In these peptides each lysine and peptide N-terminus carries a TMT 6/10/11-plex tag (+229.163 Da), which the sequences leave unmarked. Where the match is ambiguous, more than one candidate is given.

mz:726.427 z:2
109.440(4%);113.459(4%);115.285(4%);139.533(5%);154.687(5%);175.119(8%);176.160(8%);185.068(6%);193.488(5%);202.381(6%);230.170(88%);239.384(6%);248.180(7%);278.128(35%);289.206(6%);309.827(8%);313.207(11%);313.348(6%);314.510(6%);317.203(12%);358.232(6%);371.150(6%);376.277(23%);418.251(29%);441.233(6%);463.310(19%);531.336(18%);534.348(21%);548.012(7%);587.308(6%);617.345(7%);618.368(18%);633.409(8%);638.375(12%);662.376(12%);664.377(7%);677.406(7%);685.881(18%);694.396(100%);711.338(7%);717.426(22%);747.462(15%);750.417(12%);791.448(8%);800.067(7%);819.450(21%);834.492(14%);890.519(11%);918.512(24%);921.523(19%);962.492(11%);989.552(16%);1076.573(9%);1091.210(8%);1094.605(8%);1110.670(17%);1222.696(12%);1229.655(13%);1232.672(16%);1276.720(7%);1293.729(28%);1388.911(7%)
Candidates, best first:
#1 STISSNVASK - 99%
Modified residues: only the fixed ones; Monoisotopic mass: 1450.8397 Da; Share of listed intensity explained: 45%; Bond coverage: 9 of 9; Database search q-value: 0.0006; Taxon: Homo sapiens; Observed mass: 1450.839 Da; Order not fixed by the main ion series: none
Peak labels: whole tag at 230.17 | b2 at 418.25 | b7 at 918.51 | y1 at 376.28 | prec-H2O^2 at 717.43 | b6 at 819.45 | y3 at 534.35 | y7 at 921.52 | y2 at 463.31 | b3 at 531.34 | b4 at 618.37 | b8 at 989.55 | y5 at 747.46 | y6 at 834.49 | b1 at 317.20 | a7 at 890.52 | b9 at 1076.57 | a6 at 791.45 | y4 at 633.41 | a1 at 289.21

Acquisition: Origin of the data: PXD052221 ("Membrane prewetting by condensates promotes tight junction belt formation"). Biological source: Canis lupus familiaris. Recorded for this sample: strain: MDCK-II. Peptides were produced with trypsin as the protease. Analysis was carried out on Orbitrap Fusion Lumos.